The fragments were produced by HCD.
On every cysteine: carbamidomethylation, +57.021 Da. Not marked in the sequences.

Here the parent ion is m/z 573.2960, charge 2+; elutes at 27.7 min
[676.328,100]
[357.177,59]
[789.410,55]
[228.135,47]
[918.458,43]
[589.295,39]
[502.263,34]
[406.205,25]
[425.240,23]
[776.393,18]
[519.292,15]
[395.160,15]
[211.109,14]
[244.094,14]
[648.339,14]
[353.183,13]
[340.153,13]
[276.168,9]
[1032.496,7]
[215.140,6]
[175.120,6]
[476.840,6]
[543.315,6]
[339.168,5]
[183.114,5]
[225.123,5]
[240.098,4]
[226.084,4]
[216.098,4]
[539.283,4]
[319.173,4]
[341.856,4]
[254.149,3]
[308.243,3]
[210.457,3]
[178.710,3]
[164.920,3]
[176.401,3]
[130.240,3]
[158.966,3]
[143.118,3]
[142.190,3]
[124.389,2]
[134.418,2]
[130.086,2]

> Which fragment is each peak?
175.120 y1, 276.168 y2, 502.263 y4, 589.295 y5, 676.328 y6, 789.410 y7, 918.458 y8, 1032.496 y9, 228.135 b2, 357.177 b3, 211.109 b2-17, 339.168 b3-18, 340.153 b3-17, 539.283 b5-18, 216.098 internal-NE-28, 226.084 internal-NE-18, 244.094 internal-NE

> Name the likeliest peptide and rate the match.
1. INELSSPETR: 0.99

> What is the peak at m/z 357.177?
m/z 357.177 = b3; the first 3 residues (INE), charge 1+.

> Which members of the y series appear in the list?
y1, y2, y4, y5, y6, y7, y8 and y9.